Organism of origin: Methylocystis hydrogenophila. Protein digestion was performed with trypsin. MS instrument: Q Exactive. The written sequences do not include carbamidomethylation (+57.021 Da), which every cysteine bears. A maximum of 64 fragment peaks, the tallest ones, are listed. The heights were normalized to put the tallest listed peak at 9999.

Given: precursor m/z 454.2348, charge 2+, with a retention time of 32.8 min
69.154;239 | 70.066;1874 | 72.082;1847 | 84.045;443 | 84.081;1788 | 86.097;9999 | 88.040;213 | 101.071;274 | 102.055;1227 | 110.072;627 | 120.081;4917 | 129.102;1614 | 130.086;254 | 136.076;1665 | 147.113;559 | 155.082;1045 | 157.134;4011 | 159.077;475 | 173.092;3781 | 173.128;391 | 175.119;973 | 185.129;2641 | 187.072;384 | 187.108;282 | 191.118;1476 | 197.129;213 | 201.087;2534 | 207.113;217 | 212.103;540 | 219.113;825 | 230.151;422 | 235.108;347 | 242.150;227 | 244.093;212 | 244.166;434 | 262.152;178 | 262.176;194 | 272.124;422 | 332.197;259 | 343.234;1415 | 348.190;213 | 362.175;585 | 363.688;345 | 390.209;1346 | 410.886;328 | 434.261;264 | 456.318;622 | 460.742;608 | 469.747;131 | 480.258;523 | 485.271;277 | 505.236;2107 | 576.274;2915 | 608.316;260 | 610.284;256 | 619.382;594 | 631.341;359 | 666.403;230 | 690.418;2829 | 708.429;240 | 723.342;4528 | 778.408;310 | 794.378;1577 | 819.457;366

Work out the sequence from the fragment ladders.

Converting the precursor at m/z 454.2348 (2+) to neutral mass gives 906.455 Da.

Series: y; read from: C-terminus; start: water plus a proton (19.018):
y1 175.119: +156.101 = R
y2 262.152: +87.033 = S
y3 390.209: +128.057 = Q
y4 505.236: +115.027 = D
y5 576.274: +71.038 = A
y6 723.342: +147.068 = F
y7 794.378: +71.036 = A
From the final y ion to the whole peptide (MH+): 113.08 = L/I

b series | from N-terminus | start H+ (1.007):
b2 185.129: +184.122 = a gap that may be A + L/I (this step gives no order)
b3 332.197: +147.068 = F

LAFADQSR is the matched peptide, and its calculated mass is 906.456 Da. Caveat: nothing in these steps tells L from I.

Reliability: confident
Peak annotations: y1 175.119, y2 262.152, y3 390.209, y4 505.236, y5 576.274, y6 723.342, y6++ 362.175, y7 794.378, b2 185.129, b3 332.197, a2 157.134, int. AD-CO 159.077, int. AD 187.072, int. AF-CO 191.118, int. AF 219.113, int. DQ 244.093, Q-NH3 immonium 84.045, L/I immonium 86.097, D immonium 88.040, Q immonium 101.071, F immonium 120.081